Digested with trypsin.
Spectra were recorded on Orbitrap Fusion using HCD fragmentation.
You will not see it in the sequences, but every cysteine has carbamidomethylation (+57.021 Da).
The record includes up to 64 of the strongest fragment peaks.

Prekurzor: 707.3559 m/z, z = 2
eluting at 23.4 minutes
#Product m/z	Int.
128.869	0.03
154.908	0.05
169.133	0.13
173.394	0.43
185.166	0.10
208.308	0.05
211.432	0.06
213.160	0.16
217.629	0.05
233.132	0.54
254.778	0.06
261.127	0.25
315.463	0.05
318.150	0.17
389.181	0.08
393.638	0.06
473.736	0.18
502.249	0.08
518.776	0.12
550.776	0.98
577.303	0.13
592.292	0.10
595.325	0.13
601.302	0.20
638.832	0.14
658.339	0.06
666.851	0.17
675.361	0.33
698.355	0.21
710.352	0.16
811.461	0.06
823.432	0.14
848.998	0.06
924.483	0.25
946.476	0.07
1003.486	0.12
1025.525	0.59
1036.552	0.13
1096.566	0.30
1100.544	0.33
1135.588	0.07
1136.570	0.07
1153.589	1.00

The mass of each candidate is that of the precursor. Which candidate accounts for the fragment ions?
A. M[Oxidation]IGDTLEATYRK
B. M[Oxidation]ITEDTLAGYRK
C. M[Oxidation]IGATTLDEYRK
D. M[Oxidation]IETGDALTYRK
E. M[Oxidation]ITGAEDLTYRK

(C)

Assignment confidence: 0.99
Fragment annotation:
mz,ion
1153.589,y10
1025.525,y8
233.132,a2
675.361,p-64^2
1096.566,y9
924.483,y7
261.127,b2
698.355,p-18^2
318.150,b3
710.352,y5
823.432,y6
577.303,y10^2
595.325,y4
389.181,b4
1135.588,y10-18
1136.570,y10-17